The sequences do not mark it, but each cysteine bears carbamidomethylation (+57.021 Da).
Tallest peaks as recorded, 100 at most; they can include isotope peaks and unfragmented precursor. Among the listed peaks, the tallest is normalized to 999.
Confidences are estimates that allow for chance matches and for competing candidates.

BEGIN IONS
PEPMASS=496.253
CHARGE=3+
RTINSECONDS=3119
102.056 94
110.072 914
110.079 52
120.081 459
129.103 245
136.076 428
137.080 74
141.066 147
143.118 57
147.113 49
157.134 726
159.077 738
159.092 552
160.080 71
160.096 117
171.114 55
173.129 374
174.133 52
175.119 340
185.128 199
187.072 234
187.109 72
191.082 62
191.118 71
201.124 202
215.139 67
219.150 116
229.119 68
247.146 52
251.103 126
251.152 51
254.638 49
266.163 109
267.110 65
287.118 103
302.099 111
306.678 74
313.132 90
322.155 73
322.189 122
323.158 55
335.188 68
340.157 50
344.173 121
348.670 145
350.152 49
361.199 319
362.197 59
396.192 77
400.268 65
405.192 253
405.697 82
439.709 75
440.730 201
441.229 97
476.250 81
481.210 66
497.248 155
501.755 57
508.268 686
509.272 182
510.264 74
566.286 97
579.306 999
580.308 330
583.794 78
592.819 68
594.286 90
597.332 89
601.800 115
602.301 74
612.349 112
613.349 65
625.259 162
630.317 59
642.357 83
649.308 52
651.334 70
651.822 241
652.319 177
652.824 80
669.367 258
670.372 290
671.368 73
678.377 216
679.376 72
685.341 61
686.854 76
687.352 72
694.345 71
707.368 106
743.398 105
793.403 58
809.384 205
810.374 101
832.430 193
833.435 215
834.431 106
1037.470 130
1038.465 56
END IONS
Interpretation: ALHKDEDVAFWR (0.99)
Modifications: none
Monoisotopic mass: 1485.7365 Da
Matched intensity: 51%
Precursor neutral mass: 1485.737 Da
Order taken from the database: A1-L2, D5-E6
Fragment assignments: 579.306: y(4)+ | 110.072: immonium H | 157.134: a(2)+ | 508.268: y(3)+ | 159.092: immonium W | 120.081: immonium F | 175.119: y(1)+ | 580.308: y(4)+ M+1 | 361.199: y(2)+ | 405.192: b(7)++ | 651.822: y(10)++ | 678.377: y(5)+ | 809.384: b(7)+ | 185.128: b(2)+ | 509.272: y(3)+ M+1 | 652.319: y(10)++ M+1 | 1037.470: y(8)+ | 322.189: b(3)+ | 344.173: y(2)-NH3+ | 160.096: immonium W M+1 | 266.163: internal HK | 102.056: immonium E | 405.697: b(7)++ M+1 | 652.824: y(10)++ M+2 | 396.192: b(7)-H2O++ | 679.376: y(5)+ M+1 | 694.345: b(6)+ | 793.403: y(6)+ | 143.118: internal VA-CO | 1038.465: y(8)+ M+1 | 171.114: internal VA | 251.152: internal LH | 254.638: y(3)++

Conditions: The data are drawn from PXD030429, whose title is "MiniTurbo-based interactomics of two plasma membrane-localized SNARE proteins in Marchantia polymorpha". The sample under study is from Marchantia polymorpha. Digestion protease: trypsin. Recorded with HCD fragmentation (instrument: Q Exactive).